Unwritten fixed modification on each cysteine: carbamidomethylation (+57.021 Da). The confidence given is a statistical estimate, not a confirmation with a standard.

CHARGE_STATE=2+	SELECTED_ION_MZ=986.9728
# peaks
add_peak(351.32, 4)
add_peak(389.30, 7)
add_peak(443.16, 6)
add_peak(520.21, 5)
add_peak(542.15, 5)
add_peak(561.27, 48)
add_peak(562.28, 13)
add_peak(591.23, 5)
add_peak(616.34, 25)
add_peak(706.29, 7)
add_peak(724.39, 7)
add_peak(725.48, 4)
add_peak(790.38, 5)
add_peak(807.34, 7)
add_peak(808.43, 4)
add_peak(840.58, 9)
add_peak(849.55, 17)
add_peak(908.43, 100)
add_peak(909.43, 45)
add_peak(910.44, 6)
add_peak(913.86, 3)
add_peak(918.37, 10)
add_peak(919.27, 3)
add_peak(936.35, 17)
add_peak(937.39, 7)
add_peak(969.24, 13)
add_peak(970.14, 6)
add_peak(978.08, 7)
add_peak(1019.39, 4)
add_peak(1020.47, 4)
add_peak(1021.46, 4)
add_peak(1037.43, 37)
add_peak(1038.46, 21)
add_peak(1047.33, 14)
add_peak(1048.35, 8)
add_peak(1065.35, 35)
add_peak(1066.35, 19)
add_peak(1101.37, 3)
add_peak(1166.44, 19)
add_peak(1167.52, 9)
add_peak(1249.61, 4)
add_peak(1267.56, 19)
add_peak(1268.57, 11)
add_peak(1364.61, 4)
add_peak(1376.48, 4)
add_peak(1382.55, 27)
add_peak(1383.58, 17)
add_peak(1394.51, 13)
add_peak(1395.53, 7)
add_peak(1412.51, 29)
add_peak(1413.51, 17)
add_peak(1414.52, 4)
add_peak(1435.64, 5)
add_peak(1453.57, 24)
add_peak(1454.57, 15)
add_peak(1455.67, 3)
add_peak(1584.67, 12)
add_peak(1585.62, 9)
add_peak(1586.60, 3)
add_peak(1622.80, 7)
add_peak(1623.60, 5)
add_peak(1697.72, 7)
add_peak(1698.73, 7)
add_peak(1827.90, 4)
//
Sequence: FQLMADTEEPSYPIGFK (prob. 0.99)
Chemical formula: C91H133N19O28S | Theoretical neutral mass: 1971.9288 Da | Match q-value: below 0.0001 | Neutral mass: 1971.931 Da | Residues whose order the peaks leave open: F1-Q2, P10-S11, P13-I14, G15-K17
Peak assignments: y8 = 908.43, y5 = 561.27, y8 13C = 909.43, y9 = 1037.43, b9 = 1065.35, b12 = 1412.51, y12 = 1382.55, y13 = 1453.57, y9 13C = 1038.46, y11 = 1267.56, b9 13C = 1066.35, y10 = 1166.44, b8 = 936.35, y15(2+) = 849.55, y12 13C = 1383.58, b12 13C = 1413.51, y13 13C = 1454.57, b9-H2O = 1047.33, b12-H2O = 1394.51, y5 13C = 562.28, y14 = 1584.67, y11 13C = 1268.57, b8-H2O = 918.37, y14 13C = 1585.62, y10 13C = 1167.52, b3 = 389.30, precursor-H2O(2+) = 978.08, b7 = 807.34, b8 13C = 937.39, y15 13C = 1698.73, y6 = 724.39, b14 = 1622.80, y15 = 1697.72, b5 = 591.23, b4 = 520.21, b7-NH3 = 790.38, y13-H2O = 1435.64, b14 13C = 1623.60, y6 13C = 725.48, b7 13C = 808.43, y9-H2O = 1019.39, y12-H2O = 1364.61

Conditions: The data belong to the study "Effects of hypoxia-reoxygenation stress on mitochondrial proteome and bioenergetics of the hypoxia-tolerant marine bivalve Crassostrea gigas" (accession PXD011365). Sample source (organism): Magallana gigas. The sample: material: gill mitochondria; extract: phosphoprotein-enriched mitochondrial proteins. The proteins underwent trypsin digestion. Fragment masses are of low resolution, good to about 0.5 m/z.